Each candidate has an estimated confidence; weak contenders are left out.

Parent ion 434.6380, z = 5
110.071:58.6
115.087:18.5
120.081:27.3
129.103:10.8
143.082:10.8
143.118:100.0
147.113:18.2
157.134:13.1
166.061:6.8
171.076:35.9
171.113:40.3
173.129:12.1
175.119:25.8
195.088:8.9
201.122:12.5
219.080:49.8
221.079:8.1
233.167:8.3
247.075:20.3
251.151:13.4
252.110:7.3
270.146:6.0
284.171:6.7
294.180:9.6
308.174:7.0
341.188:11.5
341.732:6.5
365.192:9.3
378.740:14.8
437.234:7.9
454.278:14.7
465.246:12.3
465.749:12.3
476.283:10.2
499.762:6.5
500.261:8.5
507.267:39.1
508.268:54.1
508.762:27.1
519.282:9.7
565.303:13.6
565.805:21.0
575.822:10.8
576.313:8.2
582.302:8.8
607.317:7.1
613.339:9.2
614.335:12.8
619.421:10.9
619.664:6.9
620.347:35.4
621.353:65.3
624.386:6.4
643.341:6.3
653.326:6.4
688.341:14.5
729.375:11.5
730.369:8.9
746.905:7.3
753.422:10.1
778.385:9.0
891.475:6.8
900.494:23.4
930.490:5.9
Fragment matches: 147.113 -> y1, 284.171 -> y2, 454.278 -> y4, 624.386 -> y6, 753.422 -> y7, 900.494 -> y8, 519.282 -> y9 2+, 575.822 -> y10 2+, 465.246 -> y12 3+, 746.905 -> y13 2+, 619.664 -> y16 3+, 643.341 -> y17 3+, 171.113 -> b2, 129.103 -> y1-H2O, 143.118 -> a2, 308.174 -> internal IGH, 365.192 -> internal INH, 110.071 -> immonium H, 120.081 -> immonium F
Sequence: AVAAINHVQDIHFEAVIGHK
Probability correct: 0.99
Also possible: n/a
Molecular formula: C98H153N29O27 | Calculated monoisotopic mass: 2168.1491 Da | Error: +2.1 ppm | Share of listed intensity explained: 35% | Cleavages seen: 13 of 19 | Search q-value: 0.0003 | Protein: 17beta-estradiol 17-dehydrogenase (HSD17B13, Q29RS1) | Protein positions: 277-296 | Precursor neutral mass: 2168.154 Da

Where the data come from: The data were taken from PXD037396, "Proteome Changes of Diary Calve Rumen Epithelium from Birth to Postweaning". The sample analysed here came from Bos taurus. Recorded for this sample: strain: Holstein; material: rumen epithelium. Protein digestion was performed with trypsin. The fragmentation method was HCD, and the measurements were made on Q Exactive HF.